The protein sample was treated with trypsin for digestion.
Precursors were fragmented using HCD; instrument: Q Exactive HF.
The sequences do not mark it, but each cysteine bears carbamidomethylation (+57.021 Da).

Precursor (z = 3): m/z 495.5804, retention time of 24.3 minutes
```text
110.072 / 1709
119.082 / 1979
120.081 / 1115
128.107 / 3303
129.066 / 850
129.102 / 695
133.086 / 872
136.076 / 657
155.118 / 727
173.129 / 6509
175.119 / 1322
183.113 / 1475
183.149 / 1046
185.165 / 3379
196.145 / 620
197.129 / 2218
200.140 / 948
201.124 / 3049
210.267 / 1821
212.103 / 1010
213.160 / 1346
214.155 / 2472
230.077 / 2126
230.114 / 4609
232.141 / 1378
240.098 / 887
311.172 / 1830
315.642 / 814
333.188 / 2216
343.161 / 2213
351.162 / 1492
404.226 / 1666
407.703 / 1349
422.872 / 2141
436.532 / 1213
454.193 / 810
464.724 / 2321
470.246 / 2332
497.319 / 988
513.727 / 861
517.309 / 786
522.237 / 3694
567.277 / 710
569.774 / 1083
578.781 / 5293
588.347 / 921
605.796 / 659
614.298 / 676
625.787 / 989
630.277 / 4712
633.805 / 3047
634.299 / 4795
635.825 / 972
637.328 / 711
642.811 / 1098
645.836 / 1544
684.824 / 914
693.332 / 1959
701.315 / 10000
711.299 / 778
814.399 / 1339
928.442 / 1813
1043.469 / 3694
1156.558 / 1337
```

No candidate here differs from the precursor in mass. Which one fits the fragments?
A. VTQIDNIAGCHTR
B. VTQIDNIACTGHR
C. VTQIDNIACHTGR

C fits best.

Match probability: 0.99
Matched peaks:
  175.119 y_1
  232.141 y_2
  333.188 y_3
  470.246 y_4
  630.277 y_5
  315.642 y_5^2
  701.315 y_6
  351.162 y_6^2
  814.399 y_7
  407.703 y_7^2
  928.442 y_8
  464.724 y_8^2
  1043.469 y_9
  522.237 y_9^2
  1156.558 y_10
  578.781 y_10^2
  642.811 y_11^2
  693.332 y_12^2
  201.124 b_2
  513.727 y_9-17^2
  569.774 y_10-18^2
  633.805 y_11-18^2
  634.299 y_11-17^2
  684.824 y_12-17^2
  183.113 b_2-18
  311.172 b_3-18
  173.129 a_2
  212.103 int(TQ-18)
  230.077 int(DN)
  230.114 int(TQ)
  343.161 int(IDN)
  110.072 immonium H
Probable second peptide in the scan: RGVIAASAGNHAQGVALSAAR/4 at m/z 495.02, with y_4 404.226, b_5 497.319, y_5 517.309, y_6 588.347